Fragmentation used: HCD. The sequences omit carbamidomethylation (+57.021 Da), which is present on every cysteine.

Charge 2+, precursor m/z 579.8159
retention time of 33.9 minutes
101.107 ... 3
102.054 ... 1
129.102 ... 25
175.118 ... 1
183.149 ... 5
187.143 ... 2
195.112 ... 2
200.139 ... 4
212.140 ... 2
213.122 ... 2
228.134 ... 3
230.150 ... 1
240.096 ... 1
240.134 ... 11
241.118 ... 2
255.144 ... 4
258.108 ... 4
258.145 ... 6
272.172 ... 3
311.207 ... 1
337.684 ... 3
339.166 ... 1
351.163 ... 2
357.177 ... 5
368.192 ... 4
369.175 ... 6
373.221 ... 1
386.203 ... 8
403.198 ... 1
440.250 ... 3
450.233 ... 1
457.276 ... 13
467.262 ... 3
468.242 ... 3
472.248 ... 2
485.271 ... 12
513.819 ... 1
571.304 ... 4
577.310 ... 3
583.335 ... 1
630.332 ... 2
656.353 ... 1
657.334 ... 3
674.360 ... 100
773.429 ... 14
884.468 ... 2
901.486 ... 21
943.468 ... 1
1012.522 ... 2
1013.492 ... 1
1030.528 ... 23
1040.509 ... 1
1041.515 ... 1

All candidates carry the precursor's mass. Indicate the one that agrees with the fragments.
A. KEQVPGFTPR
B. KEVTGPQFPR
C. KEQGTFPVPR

A fits best. Matches (b and y ions) = 12 for A, 5 for B and 7 for C.

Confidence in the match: 0.99
Annotated peaks: 101.11 a1; 102.05 Imm-E; 175.12 y1; 200.14 internal-QV-28; 228.13 internal-QV; 230.15 a2; 240.10 internal-EQ-18; 240.13 b2-18; 241.12 b2-17; 255.14 y2-17; 258.11 internal-EQ; 258.15 b2; 272.17 y2; 337.68 y6^2; 339.17 internal-EQV-18; 357.18 internal-EQV; 368.19 b3-18; 369.18 b3-17; 373.22 y3; 386.20 b3; 403.20 internal-PGFT; 457.28 a4; 467.26 b4-18; 468.24 b4-17; 485.27 b4; 571.30 precursor-17^2; 577.31 y5; 656.35 y6-18; 657.33 y6-17; 674.36 y6; 773.43 y7; 884.47 y8-17; 901.49 y8; 1012.52 y9-18; 1030.53 y9